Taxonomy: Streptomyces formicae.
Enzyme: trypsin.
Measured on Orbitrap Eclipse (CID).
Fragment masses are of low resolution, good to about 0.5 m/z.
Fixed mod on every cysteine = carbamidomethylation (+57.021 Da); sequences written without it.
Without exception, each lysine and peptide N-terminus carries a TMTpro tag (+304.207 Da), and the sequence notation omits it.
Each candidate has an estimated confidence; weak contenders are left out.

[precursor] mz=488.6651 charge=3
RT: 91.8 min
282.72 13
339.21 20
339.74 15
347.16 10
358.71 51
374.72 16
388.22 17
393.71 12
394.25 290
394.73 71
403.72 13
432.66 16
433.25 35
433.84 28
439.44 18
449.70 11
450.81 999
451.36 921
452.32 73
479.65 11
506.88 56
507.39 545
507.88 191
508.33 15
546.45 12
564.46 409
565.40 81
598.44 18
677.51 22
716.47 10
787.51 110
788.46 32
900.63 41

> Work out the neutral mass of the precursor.
With 1.00728 as the proton mass, (m/z − 1.00728) × 3 = 1462.973 Da.

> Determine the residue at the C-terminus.
Lysine, symbol K.

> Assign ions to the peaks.
451.36 is y1 +K, 564.46 is y2 +L, 677.51 is y3 +L, 339.21 is y3(2+), 716.47 is b4, 358.71 is b4(2+), 787.51 is b5 +A, 394.25 is b5(2+), 900.63 is b6 +L, 450.81 is b6(2+), 507.39 is b7(2+) +L, 433.25 is y1-H2O, 452.32 is y1 13C, 565.40 is y2 13C, 788.46 is b5 13C

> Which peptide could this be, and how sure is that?
AVLQALLK
Confidence in the match: 99%

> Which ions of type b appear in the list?
b4, b5, b6 and b7.

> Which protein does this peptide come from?
Holliday junction branch migration complex subunit RuvB (ruvB, A0ABY3WR03), residues 280 to 287.

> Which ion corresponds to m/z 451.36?
Peak at m/z 451.36, assigned y1: the last residue (K), charge 1+.

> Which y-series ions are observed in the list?
y1, y2 and y3.